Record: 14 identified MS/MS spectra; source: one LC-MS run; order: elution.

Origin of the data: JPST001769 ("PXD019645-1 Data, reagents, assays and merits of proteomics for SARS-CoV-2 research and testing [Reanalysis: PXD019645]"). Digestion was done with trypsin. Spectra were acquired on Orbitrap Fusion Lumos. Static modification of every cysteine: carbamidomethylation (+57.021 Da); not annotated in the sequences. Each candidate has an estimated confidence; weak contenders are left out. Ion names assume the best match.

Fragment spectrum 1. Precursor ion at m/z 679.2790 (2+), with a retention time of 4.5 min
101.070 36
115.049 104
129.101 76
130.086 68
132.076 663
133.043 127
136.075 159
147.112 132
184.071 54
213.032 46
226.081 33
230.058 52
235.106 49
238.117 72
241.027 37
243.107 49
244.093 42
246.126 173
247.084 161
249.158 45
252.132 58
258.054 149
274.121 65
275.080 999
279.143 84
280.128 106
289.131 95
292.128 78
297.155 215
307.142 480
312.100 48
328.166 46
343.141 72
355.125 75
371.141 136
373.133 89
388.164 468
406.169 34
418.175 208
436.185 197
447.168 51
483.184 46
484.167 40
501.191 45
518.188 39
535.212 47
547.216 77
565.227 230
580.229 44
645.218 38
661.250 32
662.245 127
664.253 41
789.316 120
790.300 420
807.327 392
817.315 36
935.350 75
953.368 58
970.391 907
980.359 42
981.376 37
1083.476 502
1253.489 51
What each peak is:
147.112: y1 +K
307.142: y2 +C
436.185: y3 +E
565.227: y4 +E
807.327: y6 +QN
970.391: y7 +Y
1083.476: y8 +L
275.080: b2 +NC
388.164: b3 +L
129.101: y1-H2O
130.086: y1-NH3
289.131: y2-H2O
418.175: y3-H2O
547.216: y4-H2O
662.245: y5-NH3
789.316: y6-H2O
790.300: y6-NH3
953.368: y7-NH3
258.054: b2-NH3
371.141: b3-NH3
247.084: a2
226.081: int NE-H2O
243.107: int QN
244.093: int NE
246.126: int CL-CO
274.121: int CL
292.128: int YQ
355.125: int NEE-H2O
373.133: int NEE
406.169: int YQN
501.191: int QNEE
535.212: int YQNE
101.070: imm(Q)
133.043: imm(C(cam))
136.075: imm(Y)
Top candidate: NCLYQNEECK
Chance of being right: 0.99
Mods: only the fixed ones | Theoretical neutral mass: 1356.5438 Da | Explained intensity: 75% | Bond coverage: 7 of 9 | Measured neutral mass: 1356.543 Da

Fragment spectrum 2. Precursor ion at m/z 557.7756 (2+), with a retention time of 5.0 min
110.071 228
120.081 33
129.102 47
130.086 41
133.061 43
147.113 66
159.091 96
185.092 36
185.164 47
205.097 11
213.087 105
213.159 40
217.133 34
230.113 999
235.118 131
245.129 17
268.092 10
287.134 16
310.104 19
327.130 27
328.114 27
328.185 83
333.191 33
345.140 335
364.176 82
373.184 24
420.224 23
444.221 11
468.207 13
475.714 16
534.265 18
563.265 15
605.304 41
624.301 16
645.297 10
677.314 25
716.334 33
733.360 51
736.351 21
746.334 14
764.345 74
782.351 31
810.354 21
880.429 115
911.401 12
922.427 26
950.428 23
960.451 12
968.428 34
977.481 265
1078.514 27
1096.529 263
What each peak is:
147.113: y1 +K
333.191: y2 +W
420.224: y3 +S
534.265: y4 +N
605.304: y5 +A
733.360: y6 +Q
880.429: y7 +F
977.481: y8 +P
235.118: b2 +HP
782.351: b7
968.428: b8 +W
129.102: y1-H2O
130.086: y1-NH3
716.334: y6-NH3
960.451: y8-NH3
364.176: b3-H2O
677.314: b6-H2O
764.345: b7-H2O
950.428: b8-H2O
475.714: b8-H2O 2+
373.184: int PFQ
444.221: int PFQA
645.297: int PFQANS
110.071: imm(H)
120.081: imm(F)
159.091: imm(W)
Top candidate: HPFQANSWK
Chance of being right: 0.99
Mods: none | Theoretical neutral mass: 1113.5356 Da | Explained intensity: 41% | Bond coverage: 8 of 8 | Measured neutral mass: 1113.537 Da

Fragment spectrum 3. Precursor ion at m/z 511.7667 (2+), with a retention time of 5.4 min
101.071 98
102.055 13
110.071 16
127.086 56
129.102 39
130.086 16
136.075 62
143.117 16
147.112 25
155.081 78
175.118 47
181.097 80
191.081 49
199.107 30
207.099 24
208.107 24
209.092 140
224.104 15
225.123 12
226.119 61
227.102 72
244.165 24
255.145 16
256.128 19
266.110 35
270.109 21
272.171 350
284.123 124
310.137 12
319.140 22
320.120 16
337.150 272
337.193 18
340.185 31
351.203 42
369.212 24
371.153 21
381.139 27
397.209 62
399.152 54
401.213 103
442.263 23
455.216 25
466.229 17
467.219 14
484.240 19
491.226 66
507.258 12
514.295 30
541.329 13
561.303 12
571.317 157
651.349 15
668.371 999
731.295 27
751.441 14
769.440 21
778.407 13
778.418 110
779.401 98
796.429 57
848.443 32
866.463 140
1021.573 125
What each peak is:
175.118: y1 +R
272.171: y2 +P
401.213: y3 +E
514.295: y4 +L
571.317: y5 +G
668.371: y6 +P
796.429: y7 +Q
227.102: b2 +EP
255.145: y2-NH3
651.349: y6-NH3
778.418: y7-H2O
779.401: y7-NH3
209.092: b2-H2O
337.150: b3-H2O
491.226: b5-H2O
102.055: a1
199.107: a2
127.086: int PG-CO
155.081: int PG
226.119: int PQ
340.185: int LEP
397.209: int PGLE
101.071: imm(Q)
Top candidate: EPQPGLEPR
Chance of being right: 0.99
Mods: none | Theoretical neutral mass: 1021.5193 Da | Explained intensity: 69% | Bond coverage: 7 of 8 | Measured neutral mass: 1021.519 Da

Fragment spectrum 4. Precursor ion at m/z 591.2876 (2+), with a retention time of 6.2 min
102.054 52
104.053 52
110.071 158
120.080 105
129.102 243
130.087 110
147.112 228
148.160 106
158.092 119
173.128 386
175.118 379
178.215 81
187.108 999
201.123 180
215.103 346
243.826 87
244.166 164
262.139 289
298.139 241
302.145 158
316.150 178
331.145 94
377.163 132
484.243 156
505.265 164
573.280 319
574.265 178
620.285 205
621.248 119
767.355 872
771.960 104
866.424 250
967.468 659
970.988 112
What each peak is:
147.112: y1 +K
262.139: y2 +D
377.163: y3 +D
505.265: y4 +K
620.285: y5 +D
767.355: y6 +F
866.424: y7 +V
967.468: y8 +T
484.243: y8 2+
215.103: b2 +DV
316.150: b3 +T
129.102: y1-H2O
130.087: y1-NH3
298.139: b3-H2O
187.108: a2
173.128: int VT-CO
201.123: int VT
120.080: imm(F)
Top candidate: DVTVFDKDDK
Chance of being right: 0.99
Mods: none | Theoretical neutral mass: 1180.5612 Da | Explained intensity: 72% | Bond coverage: 8 of 9 | Measured neutral mass: 1180.561 Da

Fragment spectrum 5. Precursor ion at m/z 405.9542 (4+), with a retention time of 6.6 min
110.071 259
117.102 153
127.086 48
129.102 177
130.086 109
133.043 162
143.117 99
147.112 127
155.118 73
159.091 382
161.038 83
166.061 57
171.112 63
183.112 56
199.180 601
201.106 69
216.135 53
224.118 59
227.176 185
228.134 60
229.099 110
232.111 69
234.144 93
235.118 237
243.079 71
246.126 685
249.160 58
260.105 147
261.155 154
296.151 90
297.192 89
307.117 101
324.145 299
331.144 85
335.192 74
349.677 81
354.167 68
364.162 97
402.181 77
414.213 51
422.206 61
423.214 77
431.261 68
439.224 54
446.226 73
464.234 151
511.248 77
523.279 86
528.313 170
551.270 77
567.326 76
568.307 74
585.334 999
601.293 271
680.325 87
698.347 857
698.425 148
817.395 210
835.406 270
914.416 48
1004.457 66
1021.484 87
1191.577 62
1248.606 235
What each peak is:
147.112: y1 +K
234.144: y2 +S
335.192: y3 +T
464.234: y4 +E
601.293: y5 +H
201.106: y5 3+
698.347: y6 +P
349.677: y6 2+
835.406: y7 +H
1021.484: y8 +W
511.248: y8 2+
1191.577: y10 +AV
1248.606: y11 +G
260.105: b2 +VC
129.102: y1-H2O
130.086: y1-NH3
216.135: y2-H2O
159.091: y3-H2O 2+
446.226: y4-H2O
680.325: y6-H2O
817.395: y7-H2O
1004.457: y8-NH3
232.111: a2
228.134: int GAV
331.144: int CIG
364.162: int PHE
402.181: int CIGA
414.213: int GAVW
423.214: int VWH
110.071: imm(H)
133.043: imm(C(cam))
Top candidate: VCIGAVWHPHETSK
Chance of being right: 0.99
Mods: only the fixed ones | Theoretical neutral mass: 1619.7878 Da | Explained intensity: 47% | Bond coverage: 11 of 13 | Measured neutral mass: 1619.788 Da

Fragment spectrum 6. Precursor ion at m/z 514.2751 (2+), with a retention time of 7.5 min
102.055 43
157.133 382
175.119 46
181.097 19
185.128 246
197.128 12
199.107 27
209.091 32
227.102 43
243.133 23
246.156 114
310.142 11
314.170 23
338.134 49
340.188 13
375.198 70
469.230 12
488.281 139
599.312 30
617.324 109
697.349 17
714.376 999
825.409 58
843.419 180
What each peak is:
714.376: y7
843.419: y8 +E
185.128: b2 +AI
314.170: b3 +E
697.349: b7
825.409: y8-H2O
157.133: a2
243.133: int IE
102.055: imm(E)
Top candidate: AIETGQPSPK
Chance of being right: 0.90
Mods: none | Theoretical neutral mass: 1026.5346 Da | Explained intensity: 73% | Bond coverage: 3 of 9 | Measured neutral mass: 1026.536 Da

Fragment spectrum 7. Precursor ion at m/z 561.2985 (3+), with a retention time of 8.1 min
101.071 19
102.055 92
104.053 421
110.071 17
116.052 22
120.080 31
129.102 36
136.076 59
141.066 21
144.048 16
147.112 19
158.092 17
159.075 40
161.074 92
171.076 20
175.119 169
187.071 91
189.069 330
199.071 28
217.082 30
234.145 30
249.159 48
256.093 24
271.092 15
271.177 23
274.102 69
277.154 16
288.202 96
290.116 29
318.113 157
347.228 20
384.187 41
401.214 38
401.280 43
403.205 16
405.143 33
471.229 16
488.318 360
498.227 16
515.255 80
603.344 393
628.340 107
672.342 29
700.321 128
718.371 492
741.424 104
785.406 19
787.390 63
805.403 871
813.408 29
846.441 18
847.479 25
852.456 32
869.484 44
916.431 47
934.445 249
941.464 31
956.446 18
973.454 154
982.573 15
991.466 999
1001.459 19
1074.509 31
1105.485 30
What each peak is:
175.119: y1 +R
401.214: y3 +PE
515.255: y4 +N
628.340: y5 +L
741.424: y6 +L
869.484: y7 +Q
982.573: y8 +L
700.321: b6
813.408: b7 +L
941.464: b8 +Q
471.229: b8 2+
158.092: y1-NH3
384.187: y3-NH3
498.227: y4-NH3
852.456: y7-NH3
785.406: a7
101.071: imm(Q)
102.055: imm(E)
Top candidate: GRPCTQLQLLNPER
Chance of being right: 0.90
Mods: only the fixed ones | Theoretical neutral mass: 1680.8730 Da | Explained intensity: 15% | Bond coverage: 7 of 13 | Measured neutral mass: 1680.874 Da

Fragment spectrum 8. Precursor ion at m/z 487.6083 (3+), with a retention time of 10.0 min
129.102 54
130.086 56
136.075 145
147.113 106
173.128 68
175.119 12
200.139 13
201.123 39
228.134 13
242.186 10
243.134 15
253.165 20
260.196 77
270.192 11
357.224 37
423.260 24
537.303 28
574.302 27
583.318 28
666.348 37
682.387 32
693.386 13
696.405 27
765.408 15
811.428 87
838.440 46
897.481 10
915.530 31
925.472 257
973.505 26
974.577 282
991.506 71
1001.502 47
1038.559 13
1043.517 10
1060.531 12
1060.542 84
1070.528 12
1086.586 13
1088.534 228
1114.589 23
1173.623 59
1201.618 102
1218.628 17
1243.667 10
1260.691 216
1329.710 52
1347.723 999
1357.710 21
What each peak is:
147.113: y1 +K
260.196: y2 +L
423.260: y3 +Y
537.303: y4 +N
666.348: y5 +E
765.408: y6 +V
991.506: y8 +PE
574.302: y9 2+ +R
1260.691: y10 +L
1347.723: y11 +S
201.123: b2 +IS
696.405: b6
1038.559: b9 +VEN
1201.618: b10 +Y
129.102: y1-H2O
130.086: y1-NH3
242.186: y2-H2O
973.505: y8-H2O
1243.667: y10-NH3
1329.710: y11-H2O
173.128: a2
1173.623: a10
270.192: int LR
357.224: int SLR
136.075: imm(Y)
Top candidate: ISLRPEVENYLK
Chance of being right: 0.99
Mods: none | Theoretical neutral mass: 1459.8035 Da | Explained intensity: 64% | Bond coverage: 10 of 11 | Measured neutral mass: 1459.803 Da

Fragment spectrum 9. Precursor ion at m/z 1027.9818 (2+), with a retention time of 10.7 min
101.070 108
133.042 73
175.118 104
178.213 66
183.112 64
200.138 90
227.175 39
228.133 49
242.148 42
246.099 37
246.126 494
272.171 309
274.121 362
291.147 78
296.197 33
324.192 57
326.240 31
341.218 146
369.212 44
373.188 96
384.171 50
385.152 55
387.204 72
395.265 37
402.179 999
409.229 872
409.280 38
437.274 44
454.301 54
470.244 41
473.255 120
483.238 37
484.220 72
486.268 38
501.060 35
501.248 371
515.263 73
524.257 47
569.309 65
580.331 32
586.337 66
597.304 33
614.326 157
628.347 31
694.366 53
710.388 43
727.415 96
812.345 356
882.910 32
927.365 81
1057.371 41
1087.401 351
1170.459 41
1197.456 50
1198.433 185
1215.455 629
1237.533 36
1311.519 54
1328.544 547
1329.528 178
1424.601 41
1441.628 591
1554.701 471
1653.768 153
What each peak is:
175.118: y1 +R
272.171: y2 +P
409.229: y3 +H
524.257: y4 +D
812.345: y6 +CQ
927.365: y7 +D
1087.401: y8 +C
1215.455: y9 +Q
1328.544: y10 +L
1441.628: y11 +L
1554.701: y12 +L
1653.768: y13 +V
274.121: b2 +CL
402.179: b3 +Q
501.248: b4 +V
614.326: b5 +L
727.415: b6 +L
1197.456: y9-H2O
1198.433: y9-NH3
1311.519: y10-NH3
1424.601: y11-NH3
882.910: y14-NH3 2+
384.171: b3-H2O
385.152: b3-NH3
483.238: b4-H2O
484.220: b4-NH3
597.304: b5-NH3
710.388: b6-NH3
133.042: a1
246.126: a2
473.255: a4
586.337: a5
200.138: int QV-CO
227.175: int LL
228.133: int QV
242.148: int LQ
326.240: int VLL
341.218: int LQV
454.301: int LQVL
515.263: int LLQC
101.070: imm(Q)
Top candidate: CLQVLLLQCDCQDHPR
Chance of being right: 0.99
Mods: only the fixed ones | Theoretical neutral mass: 2053.9496 Da | Explained intensity: 87% | Bond coverage: 13 of 15 | Measured neutral mass: 2053.949 Da

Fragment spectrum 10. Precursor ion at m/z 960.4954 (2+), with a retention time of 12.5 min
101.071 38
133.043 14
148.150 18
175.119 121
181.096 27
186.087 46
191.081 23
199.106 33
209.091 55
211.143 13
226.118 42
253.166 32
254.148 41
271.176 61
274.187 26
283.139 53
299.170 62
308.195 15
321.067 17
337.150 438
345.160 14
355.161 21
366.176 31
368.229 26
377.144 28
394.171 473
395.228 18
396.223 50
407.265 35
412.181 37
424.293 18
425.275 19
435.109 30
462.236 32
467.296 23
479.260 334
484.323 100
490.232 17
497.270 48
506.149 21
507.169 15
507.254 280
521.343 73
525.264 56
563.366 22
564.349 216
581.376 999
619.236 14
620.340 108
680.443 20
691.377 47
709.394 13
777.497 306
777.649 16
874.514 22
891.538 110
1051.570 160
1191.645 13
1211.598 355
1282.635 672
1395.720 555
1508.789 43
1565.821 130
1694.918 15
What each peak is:
175.119: y1 +R
274.187: y2 +V
484.323: y4 +PL
581.376: y5 +P
680.443: y6 +V
777.497: y7 +P
891.538: y8 +N
1051.570: y9 +C
1211.598: y10 +C
1282.635: y11 +A
1395.720: y12 +I
1565.821: y14 +GI
355.161: b3 +EPQ
412.181: b4 +G
525.264: b5 +I
467.296: y4-NH3
564.349: y5-NH3
874.514: y8-NH3
209.091: b2-H2O
337.150: b3-H2O
394.171: b4-H2O
507.254: b5-H2O
620.340: b6-H2O
691.377: b7-H2O
199.106: a2
497.270: a5
186.087: int QG
211.143: int PL
226.118: int PQ
283.139: int PQG
299.170: int QGI
308.195: int PPL
321.067: int CC
345.160: int IAC
396.223: int PQGI
407.265: int VPPL
435.109: int CCN
506.149: int ACCN
101.071: imm(Q)
133.043: imm(C(cam))
Top candidate: EPQGIIACCNPVPPLVR
Chance of being right: 0.99
Mods: only the fixed ones | Theoretical neutral mass: 1918.9757 Da | Explained intensity: 86% | Bond coverage: 13 of 16 | Measured neutral mass: 1918.976 Da

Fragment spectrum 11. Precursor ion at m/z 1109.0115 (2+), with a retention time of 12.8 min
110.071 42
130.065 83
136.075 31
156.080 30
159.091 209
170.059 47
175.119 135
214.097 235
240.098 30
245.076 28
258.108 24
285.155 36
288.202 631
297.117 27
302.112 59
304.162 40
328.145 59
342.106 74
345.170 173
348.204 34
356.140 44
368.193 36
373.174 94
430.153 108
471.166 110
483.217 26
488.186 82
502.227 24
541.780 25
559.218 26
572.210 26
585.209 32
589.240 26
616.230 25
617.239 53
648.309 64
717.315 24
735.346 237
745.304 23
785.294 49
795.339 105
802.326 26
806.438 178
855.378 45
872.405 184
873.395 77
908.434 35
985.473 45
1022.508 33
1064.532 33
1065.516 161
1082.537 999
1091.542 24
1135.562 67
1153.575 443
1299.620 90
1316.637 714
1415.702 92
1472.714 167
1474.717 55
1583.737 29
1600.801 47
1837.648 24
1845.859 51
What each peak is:
175.119: y1 +R
288.202: y2 +L
648.309: y5 +MND
735.346: y6 +S
872.405: y7 +H
985.473: y8 +L
1082.537: y9 +P
541.780: y9 2+
1153.575: y10 +A
1316.637: y11 +Y
1415.702: y12 +V
1472.714: y13 +G
1600.801: y14 +Q
488.186: b3 +WWD
617.239: b4 +E
745.304: b5 +Q
802.326: b6 +G
855.378: y7-NH3
1064.532: y9-H2O
1065.516: y9-NH3
1135.562: y10-H2O
1299.620: y11-NH3
1583.737: y14-NH3
785.294: b6-NH3
345.170: a2
589.240: a4
240.098: int EQ-H2O
245.076: int DE
258.108: int EQ
285.155: int QGV
302.112: int WD
348.204: int PLH
356.140: int HSM
430.153: int DEQG
110.071: imm(H)
136.075: imm(Y)
159.091: imm(W)
Top candidate: WWDEQGVYAPLHSMNDLR
Chance of being right: 0.99
Mods: none | Theoretical neutral mass: 2216.0109 Da | Explained intensity: 77% | Bond coverage: 13 of 17 | Measured neutral mass: 2216.008 Da

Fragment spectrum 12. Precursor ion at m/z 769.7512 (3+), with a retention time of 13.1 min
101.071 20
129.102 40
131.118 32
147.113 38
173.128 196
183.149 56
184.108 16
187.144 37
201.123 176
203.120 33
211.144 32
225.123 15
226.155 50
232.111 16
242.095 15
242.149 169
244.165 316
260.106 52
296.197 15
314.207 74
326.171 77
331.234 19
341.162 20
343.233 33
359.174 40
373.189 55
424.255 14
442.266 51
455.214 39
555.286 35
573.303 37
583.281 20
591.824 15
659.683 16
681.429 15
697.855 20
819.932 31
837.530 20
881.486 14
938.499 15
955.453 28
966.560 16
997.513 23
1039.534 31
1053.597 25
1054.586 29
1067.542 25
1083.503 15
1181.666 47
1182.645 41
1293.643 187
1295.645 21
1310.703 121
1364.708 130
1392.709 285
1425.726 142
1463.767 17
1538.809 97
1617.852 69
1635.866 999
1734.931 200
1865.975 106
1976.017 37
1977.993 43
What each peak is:
147.113: y1 +K
244.165: y2 +P
343.233: y3 +V
681.429: y6 +PLQ
837.530: y7 +R
966.560: y8 +E
1053.597: y9 +S
1181.666: y11 +GA
1310.703: y12 +E
1425.726: y13 +D
1538.809: y14 +L
1635.866: y15 +P
1734.931: y16 +V
1865.975: y17 +M
997.513: y18 2+ +Q
201.123: b2 +SL
314.207: b3 +L
442.266: b4 +Q
573.303: b5 +M
129.102: y1-H2O
226.155: y2-H2O
1617.852: y15-H2O
1976.017: y18-H2O
296.197: b3-H2O
424.255: b4-H2O
173.128: a2
183.149: int PL-CO
211.144: int PL
232.111: int QM-CO
242.149: int LQ
260.106: int QM
326.171: int PLD
359.174: int QMV
373.189: int LQM
455.214: int PLDE
101.071: imm(Q)
Top candidate: SLLQMVPLDEGASERPLQVPK
Chance of being right: 0.99
Mods: none | Theoretical neutral mass: 2306.2304 Da | Explained intensity: 74% | Bond coverage: 16 of 20 | Measured neutral mass: 2306.232 Da

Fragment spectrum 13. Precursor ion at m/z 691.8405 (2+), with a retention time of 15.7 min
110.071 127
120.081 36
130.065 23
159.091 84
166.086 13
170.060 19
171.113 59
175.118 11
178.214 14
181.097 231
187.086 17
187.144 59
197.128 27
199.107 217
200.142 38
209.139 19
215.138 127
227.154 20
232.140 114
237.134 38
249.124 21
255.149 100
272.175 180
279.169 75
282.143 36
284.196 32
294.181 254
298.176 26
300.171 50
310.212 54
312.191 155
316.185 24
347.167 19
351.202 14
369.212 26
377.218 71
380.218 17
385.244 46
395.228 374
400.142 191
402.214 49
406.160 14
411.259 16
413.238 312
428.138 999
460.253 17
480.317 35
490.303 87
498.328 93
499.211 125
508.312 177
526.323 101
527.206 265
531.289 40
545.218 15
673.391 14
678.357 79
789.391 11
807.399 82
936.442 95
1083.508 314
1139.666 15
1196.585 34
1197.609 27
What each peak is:
175.118: y1 +R
232.140: y2 +G
347.167: y3 +D
460.253: y4 +I
531.289: y5 +A
678.357: y6 +F
807.399: y7 +E
936.442: y8 +E
1083.508: y9 +F
1196.585: y10 +L
300.171: b2 +WL
789.391: y7-H2O
272.175: a2
120.081: imm(F)
159.091: imm(W)
Top candidate: WLFEEFAIDGR
Chance of being right: 0.99
Mods: none | Theoretical neutral mass: 1381.6667 Da | Explained intensity: 19% | Bond coverage: 10 of 10 | Measured neutral mass: 1381.666 Da

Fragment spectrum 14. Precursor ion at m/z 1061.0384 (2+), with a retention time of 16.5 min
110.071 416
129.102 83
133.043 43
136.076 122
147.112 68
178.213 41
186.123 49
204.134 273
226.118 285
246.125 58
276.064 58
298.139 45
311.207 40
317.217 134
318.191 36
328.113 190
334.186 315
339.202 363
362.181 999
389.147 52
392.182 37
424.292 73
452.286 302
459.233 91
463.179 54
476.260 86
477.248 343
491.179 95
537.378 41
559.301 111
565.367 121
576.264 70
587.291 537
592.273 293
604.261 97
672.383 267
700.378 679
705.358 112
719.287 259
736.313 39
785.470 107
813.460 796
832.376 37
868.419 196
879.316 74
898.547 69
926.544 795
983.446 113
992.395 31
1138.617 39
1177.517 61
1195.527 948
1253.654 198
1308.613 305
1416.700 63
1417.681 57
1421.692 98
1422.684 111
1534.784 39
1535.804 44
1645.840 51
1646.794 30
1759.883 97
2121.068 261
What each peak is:
147.112: y1 +K
204.134: y2 +G
317.217: y3 +L
477.248: y4 +C
592.273: y5 +D
705.358: y6 +L
868.419: y7 +Y
983.446: y8 +D
1195.527: y10 +PD
1308.613: y11 +L
1421.692: y12 +L
1534.784: y13 +L
1759.883: y15 +PQ
362.181: b3 +[Gln->pyro-Glu]-QLH
459.233: b4 +P
587.291: b5 +Q
700.378: b6 +L
813.460: b7 +L
926.544: b8 +L
1138.617: b10 +PD
1253.654: b11 +D
1416.700: b12 +Y
129.102: y1-H2O
186.123: y2-H2O
1177.517: y10-H2O
334.186: a3
559.301: a5
672.383: a6
785.470: a7
898.547: a8
2121.068: prec
226.118: int PQ
276.064: int DC
328.113: int PDD
339.202: int PQL
389.147: int LDC
392.182: int DYL
452.286: int PQLL
476.260: int LHPQ
491.179: int PDDY
565.367: int PQLLL
604.261: int PDDYL
719.287: int PDDYLD
110.071: imm(H)
133.043: imm(C(cam))
136.076: imm(Y)
1422.684: y12 isotope
Top candidate: [Gln->pyro-Glu]-QLHPQLLLPDDYLDCLGK
Chance of being right: 0.99
Mods: cyclisation to pyroglutamate on the N-terminus | Theoretical neutral mass: 2120.0612 Da | Explained intensity: 93% | Bond coverage: 14 of 17 | Measured neutral mass: 2120.062 Da